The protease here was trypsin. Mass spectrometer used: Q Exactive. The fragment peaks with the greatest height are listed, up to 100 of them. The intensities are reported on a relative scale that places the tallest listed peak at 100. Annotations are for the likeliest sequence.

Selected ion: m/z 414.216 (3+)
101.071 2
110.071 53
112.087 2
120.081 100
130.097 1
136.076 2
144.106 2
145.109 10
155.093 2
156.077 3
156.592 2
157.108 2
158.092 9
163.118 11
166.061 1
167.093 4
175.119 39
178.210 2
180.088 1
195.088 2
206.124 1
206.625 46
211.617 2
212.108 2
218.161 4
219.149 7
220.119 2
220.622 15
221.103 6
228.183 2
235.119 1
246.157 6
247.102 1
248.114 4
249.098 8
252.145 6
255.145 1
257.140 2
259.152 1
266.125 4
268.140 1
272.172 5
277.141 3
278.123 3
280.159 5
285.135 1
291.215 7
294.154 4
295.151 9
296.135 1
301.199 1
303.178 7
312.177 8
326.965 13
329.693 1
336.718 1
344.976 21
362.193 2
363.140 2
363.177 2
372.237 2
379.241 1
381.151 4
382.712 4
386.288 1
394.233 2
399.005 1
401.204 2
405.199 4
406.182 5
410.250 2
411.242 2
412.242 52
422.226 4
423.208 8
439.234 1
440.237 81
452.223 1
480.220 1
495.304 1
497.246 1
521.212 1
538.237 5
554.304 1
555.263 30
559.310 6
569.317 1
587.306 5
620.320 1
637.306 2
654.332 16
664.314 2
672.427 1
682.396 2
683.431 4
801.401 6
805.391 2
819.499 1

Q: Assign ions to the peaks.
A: 175.119 is y1 +R, 312.177 is y2 +H, 156.592 is y2(2+), 555.263 is y4 +DQ, 654.332 is y5 +V, 246.157 is b1 +(+144.10)-T, 303.178 is b2 +G, 440.237 is b3 +H, 220.622 is b3(2+), 587.306 is b4 +F, 294.154 is b4(2+), 801.401 is b6 +VD, 401.204 is b6(2+), 157.108 is y1-18, 158.092 is y1-17, 295.151 is y2-17, 423.208 is y3-17, 212.108 is y3-17(2+), 538.237 is y4-17, 637.306 is y5-17, 422.226 is b3-18, 211.617 is b3-18(2+), 218.161 is a1, 412.242 is a3, 559.310 is a4, 167.093 is int GH-28, 195.088 is int GH, 257.140 is int HF-28, 266.125 is int QH, 285.135 is int HF, 381.151 is int DQH, 480.220 is int VDQH, 101.071 is immonium Q, 110.071 is immonium H, 112.087 is immonium R-17, 120.081 is immonium F, 145.109 is whole tag

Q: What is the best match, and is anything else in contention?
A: (+144.10)-TGHFVDQHR
Chance of being right: 99%
Other contenders: nothing close

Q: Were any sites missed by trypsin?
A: No.

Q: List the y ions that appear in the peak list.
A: y1, y2, y4 and y5.

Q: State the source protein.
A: Apoptosis-associated speck-like protein containing a CARD (Pycard, Q9EPB4), residues 109 to 117.

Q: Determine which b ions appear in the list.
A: b1, b2, b3, b4 and b6.